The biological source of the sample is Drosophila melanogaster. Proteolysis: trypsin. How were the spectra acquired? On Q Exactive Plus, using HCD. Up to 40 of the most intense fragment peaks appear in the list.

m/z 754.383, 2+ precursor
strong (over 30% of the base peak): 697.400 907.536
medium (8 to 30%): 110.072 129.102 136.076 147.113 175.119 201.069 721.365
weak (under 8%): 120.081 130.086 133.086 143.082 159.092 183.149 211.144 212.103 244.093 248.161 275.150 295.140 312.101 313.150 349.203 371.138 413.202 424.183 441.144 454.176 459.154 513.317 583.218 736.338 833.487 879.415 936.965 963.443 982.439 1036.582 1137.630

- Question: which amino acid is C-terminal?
  That is arginine (R).

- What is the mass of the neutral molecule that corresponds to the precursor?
  1506.751 Da, the result of (m/z minus 1.00728) times 2.

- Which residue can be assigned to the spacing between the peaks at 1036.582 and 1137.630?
  A residue mass of 101.048, that of threonine (T), matches the observed gap of 101.048.

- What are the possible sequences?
  1. AAC[Nethylmaleimide]TEPLPSPLQR: 0.99

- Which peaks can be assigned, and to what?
  175.119 → y1+
513.317 → y4+
697.400 → y6+
349.203 → y6++
907.536 → y8+
1036.582 → y9+
1137.630 → y10+
143.082 → b2+
371.138 → b3+
454.176 → b4-H2O+
583.218 → b5-H2O+
183.149 → int(PL-CO)
211.144 → int(PL)
441.144 → int(C[Nethylmaleimide]TE-H2O)
459.154 → int(C[Nethylmaleimide]TE)

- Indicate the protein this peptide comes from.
  Dual E2 ubiquitin-conjugating enzyme/E3 ubiquitin-protein ligase BIRC6 (Bruce, A0A0B4KG50), residues 4107 to 4119; the same sequence is also encoded elsewhere (other genes: 1).

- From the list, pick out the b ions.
  b2 and b3.